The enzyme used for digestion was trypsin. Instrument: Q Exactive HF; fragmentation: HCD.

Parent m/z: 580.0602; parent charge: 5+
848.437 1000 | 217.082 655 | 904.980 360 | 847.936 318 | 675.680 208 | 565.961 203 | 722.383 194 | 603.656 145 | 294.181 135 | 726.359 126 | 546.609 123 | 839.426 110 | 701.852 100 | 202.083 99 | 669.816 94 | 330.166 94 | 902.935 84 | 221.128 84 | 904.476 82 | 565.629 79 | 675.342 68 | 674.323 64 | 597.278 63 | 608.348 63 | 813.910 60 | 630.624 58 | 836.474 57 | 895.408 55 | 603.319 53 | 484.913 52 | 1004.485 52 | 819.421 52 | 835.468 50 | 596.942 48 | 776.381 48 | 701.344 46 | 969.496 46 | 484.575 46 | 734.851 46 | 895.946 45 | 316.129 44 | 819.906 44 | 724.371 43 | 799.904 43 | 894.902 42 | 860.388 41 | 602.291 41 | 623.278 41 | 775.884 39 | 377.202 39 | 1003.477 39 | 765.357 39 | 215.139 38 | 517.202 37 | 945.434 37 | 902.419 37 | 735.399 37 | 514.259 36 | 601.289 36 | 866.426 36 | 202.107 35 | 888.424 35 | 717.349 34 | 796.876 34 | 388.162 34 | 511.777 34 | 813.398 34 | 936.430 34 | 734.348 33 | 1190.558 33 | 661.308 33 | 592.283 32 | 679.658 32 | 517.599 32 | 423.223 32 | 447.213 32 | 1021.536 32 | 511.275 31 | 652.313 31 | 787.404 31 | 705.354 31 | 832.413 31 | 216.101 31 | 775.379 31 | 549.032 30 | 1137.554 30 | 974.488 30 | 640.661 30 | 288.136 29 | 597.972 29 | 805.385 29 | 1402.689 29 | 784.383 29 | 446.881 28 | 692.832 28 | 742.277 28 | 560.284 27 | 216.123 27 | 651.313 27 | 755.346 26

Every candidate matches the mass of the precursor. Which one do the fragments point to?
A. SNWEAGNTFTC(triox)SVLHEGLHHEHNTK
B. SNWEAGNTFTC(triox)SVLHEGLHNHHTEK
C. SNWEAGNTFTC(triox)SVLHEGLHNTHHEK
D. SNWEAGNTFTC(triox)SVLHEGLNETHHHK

It's B: SNWEAGNTFTC(triox)SVLHEGLHNHHTEK.

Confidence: fairly confident
Marked peaks:
  202.083 b2
  377.202 y3
  388.162 b3
  446.881 y11 3+
  447.213 y11 3+ isotope
  484.575 y12 3+
  484.913 y12 3+ isotope
  514.259 y4
  517.202 b4
  517.599 y13 3+
  546.609 y14 3+
  592.283 y10-H2O 2+
  596.942 y15 3+
  597.278 y15 3+ isotope
  601.289 y10 2+
  630.624 y16 3+
  651.313 y5
  661.308 y11-NH3 2+
  669.816 y11 2+
  679.658 y17 3+
  717.349 y12-H2O 2+
  726.359 y12 2+
  742.277 b7-NH3
  765.357 y6
  775.884 y13 2+
  776.381 y13 2+ isotope
  819.421 y14 2+
  894.902 y15 2+
  895.408 y15 2+ isotope
  902.419 y7
  936.430 y16-H2O 2+
  945.434 y16 2+
  1190.558 y21 2+